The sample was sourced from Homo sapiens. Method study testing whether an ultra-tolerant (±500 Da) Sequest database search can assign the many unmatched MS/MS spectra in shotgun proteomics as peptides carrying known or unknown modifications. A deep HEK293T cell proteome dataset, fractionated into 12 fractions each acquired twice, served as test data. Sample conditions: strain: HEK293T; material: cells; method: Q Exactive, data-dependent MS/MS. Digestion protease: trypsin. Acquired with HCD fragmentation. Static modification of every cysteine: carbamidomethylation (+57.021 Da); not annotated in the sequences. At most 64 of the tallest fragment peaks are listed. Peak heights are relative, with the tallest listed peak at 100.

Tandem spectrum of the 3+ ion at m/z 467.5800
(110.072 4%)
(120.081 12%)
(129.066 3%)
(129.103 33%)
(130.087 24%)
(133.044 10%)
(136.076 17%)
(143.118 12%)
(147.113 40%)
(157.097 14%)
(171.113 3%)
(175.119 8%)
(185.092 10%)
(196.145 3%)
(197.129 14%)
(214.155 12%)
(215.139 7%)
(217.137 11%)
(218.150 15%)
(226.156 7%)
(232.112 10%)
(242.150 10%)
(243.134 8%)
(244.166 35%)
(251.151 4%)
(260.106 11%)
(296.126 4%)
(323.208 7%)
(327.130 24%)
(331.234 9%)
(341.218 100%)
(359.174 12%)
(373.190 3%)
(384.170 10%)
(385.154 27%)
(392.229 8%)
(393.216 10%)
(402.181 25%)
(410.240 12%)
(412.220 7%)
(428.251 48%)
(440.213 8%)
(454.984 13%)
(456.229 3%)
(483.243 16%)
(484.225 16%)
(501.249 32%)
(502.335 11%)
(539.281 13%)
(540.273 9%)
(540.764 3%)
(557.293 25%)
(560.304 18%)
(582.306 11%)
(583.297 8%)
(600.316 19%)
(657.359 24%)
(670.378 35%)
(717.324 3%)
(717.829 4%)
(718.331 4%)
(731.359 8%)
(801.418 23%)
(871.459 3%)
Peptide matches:
  QICVVMLESPPK, secure
Modifications: only the fixed ones; Theoretical neutral mass: 1399.7203 Da; Precursor mass error: -1.5 ppm; Matched intensity: 72%; Bonds covered: 10 of 11; Protein's organism: Homo sapiens; Measured neutral mass: 1399.718 Da; Residues whose order the peaks leave open: Q1-I2
Identified fragments: y1-H2O 129.103, y1-NH3 130.087, imm. C(cam) 133.044, y1 147.113, internal SP-CO 157.097, y3²⁺ 171.113, internal SP 185.092, a2 214.155, internal LE-CO 215.139, y2-H2O 226.156, internal CV-CO 232.112, b2 242.150, internal LE 243.134, y2 244.166, internal CV 260.106, y3-H2O 323.208, y3 341.218, internal CVV 359.174, internal ICV 373.190, b3-H2O 384.170, b3-NH3 385.154, b3 402.181, y4-H2O 410.240, y4 428.251, b4-H2O 483.243, b4-NH3 484.225, b4 501.249, y5-H2O 539.281, y5 557.293, b5-H2O 582.306, b5-NH3 583.297, b5 600.316, y6 670.378, b6 731.359, y7 801.418